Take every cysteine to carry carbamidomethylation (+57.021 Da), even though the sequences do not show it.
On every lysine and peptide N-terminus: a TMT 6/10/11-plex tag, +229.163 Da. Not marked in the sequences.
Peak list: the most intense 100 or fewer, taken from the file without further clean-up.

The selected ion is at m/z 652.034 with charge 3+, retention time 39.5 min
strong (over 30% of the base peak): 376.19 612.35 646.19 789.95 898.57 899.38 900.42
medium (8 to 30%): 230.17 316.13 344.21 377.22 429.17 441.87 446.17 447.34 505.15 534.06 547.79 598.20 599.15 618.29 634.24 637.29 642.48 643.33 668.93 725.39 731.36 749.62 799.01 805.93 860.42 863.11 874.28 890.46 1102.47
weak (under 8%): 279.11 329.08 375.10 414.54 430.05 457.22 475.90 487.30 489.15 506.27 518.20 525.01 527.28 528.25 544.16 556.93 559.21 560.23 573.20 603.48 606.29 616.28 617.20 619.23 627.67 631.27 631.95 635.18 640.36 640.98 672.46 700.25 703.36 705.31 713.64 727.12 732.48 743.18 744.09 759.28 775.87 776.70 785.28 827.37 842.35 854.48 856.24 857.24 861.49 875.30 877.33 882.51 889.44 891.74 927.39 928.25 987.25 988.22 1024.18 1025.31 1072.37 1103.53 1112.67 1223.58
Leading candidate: AGVADPRASPGAGGGGAK (confidence 99%)
Modifications: only the fixed ones
Calculated monoisotopic mass: 1953.0798 Da
Explained intensity: 23%
Bonds covered: 9 of 17
Source protein: Class E basic helix-loop-helix protein 22 (BHLHE22, Q8NFJ8)
Residues: 162-179
Species: Homo sapiens
Residues whose order the peaks leave open: P6-A12
Identified fragments:
376.19,y1
377.22,y1 iso1
429.17,a3 or y2-H2O
447.34,y2
457.22,b3
528.25,b4
618.29,y5
619.23,y5 iso1
640.36,b12^2+
643.33,b5
646.19,prec-H2O^3+
668.93,b13^2+
749.62,y15^2+
789.95,b17^2+
799.01,y16^2+
827.37,y17^2+

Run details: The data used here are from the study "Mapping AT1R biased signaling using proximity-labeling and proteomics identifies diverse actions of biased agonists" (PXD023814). This sample is of Homo sapiens origin. Sample conditions: material: cells (streptavidin-enriched proximity-labeled proteins); genotype: doxycycline-inducible AT1R-APEX overexpression; extract: biotin-streptavidin enrichment; method: TMT multiplexed labeling, Orbitrap. Proteolysis was carried out with trypsin. How were the ions fragmented? By CID. Fragment tolerance: 0.5 m/z.